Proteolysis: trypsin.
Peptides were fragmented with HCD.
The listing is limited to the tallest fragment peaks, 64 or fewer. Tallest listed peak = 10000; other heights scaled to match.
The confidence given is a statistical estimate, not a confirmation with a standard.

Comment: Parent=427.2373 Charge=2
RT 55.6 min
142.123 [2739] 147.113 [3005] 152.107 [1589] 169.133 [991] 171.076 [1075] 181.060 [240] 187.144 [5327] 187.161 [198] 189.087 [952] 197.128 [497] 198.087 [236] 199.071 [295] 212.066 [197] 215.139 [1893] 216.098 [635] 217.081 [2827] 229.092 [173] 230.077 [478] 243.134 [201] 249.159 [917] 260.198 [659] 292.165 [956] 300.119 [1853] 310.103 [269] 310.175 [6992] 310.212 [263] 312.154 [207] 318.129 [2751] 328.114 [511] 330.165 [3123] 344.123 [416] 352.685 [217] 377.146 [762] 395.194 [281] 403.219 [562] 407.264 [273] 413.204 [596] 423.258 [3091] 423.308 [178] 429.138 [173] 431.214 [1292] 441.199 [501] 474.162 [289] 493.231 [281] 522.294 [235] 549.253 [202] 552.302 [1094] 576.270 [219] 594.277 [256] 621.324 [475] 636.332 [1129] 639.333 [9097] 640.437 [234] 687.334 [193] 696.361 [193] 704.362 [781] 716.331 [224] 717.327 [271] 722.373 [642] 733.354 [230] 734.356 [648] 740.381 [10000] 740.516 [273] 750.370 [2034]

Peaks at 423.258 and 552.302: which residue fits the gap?
Gap 129.044: glutamate (E), residue mass 129.043.

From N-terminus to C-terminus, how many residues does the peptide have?
7 residues.

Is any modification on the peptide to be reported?
Modifications to report: none.

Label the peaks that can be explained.
147.113 = y1, 171.076 = internal-TS-H2O, 187.144 = a2, 189.087 = internal-TS, 197.128 = b2-H2O, 199.071 = internal-SE-H2O, 215.139 = b2, 217.081 = internal-SE, 243.134 = internal-EL, 292.165 = y2-H2O, 300.119 = internal-TSE-H2O, 310.175 = y2, 312.154 = internal-SEL-H2O, 318.129 = internal-TSE, 330.165 = internal-SEL, 403.219 = a4, 413.204 = b4-H2O, 423.258 = y3, 431.214 = b4, 493.231 = internal-SELY, 552.302 = y4, 621.324 = y5-H2O, 639.333 = y5, 722.373 = y6-H2O, 740.381 = y6

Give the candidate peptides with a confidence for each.
LTSELYK - very strong, 99%

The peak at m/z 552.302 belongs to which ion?
m/z 552.302 is labelled y4, which refers to the last 4 residues (ELYK), charge 1+.

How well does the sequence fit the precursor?
Calculation gives m/z 427.2369, hence an error of +0.9 ppm.